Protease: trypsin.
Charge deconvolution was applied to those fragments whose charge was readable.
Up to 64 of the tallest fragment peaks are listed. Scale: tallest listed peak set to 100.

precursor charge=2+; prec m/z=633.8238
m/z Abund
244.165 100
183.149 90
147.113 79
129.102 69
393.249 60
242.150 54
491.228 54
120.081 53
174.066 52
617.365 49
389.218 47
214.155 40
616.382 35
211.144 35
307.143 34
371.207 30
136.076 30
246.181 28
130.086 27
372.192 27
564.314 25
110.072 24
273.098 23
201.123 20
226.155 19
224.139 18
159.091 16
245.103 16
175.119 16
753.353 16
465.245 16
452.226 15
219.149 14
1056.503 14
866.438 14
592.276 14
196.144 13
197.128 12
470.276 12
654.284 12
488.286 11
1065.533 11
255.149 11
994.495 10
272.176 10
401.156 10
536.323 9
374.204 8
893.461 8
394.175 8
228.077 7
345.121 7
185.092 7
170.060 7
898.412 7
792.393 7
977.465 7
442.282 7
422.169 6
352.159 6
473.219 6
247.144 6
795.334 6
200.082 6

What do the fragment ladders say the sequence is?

Precursor neutral mass is 1265.633 Da (m/z 633.8238, charge state 2+).

y series, C-terminal end first, starting from the mass of water plus a proton (19.018):
y1 147.113: +128.095 = K
y2 307.143: +160.030 = C(+57.02)
y3 394.175: +87.032 = S
y4 491.228: +97.053 = P
y5 592.276: +101.048 = T
y7 792.393: +200.117 = a gap that fits L/I + S, or T + V (order open)
y9 1056.503: +264.110 = a gap that fits T + Y (order open)
Gap between the last y ion and the whole peptide (MH+): 210.14 = a gap that fits L/I + P (order open)

b ions: N-terminus first, starting mass one proton (1.007):
b2 211.144: +210.137 = a gap that fits L/I + P (order open)
b3 374.204: +163.060 = Y

b 374.204 plus y 792.393 differs from the neutral mass plus two protons by 101.05 = T

So far the sequence reads (210.137 Da)YT(200.117 Da)TPSC(+57.02)K, with masses in place of the unread parts.

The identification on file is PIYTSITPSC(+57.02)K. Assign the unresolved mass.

PI weighs 210.137, for the gap of 210.137.
SI weighs 200.116, for the gap of 200.117.
Its calculated mass is 1265.633 Da, and the precursor gives 1265.633.

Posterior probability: 99%
Peaks accounted for:
183.149,a2
147.113,y1
129.102,y1-H2O
491.228,y4
211.144,b2
307.143,y2
136.076,imm(Y)
130.086,y1-NH3
1056.503,y9
592.276,y5
374.204,b3
394.175,y3
345.121,internal PSC(+57.02)
792.393,y7
473.219,y4-H2O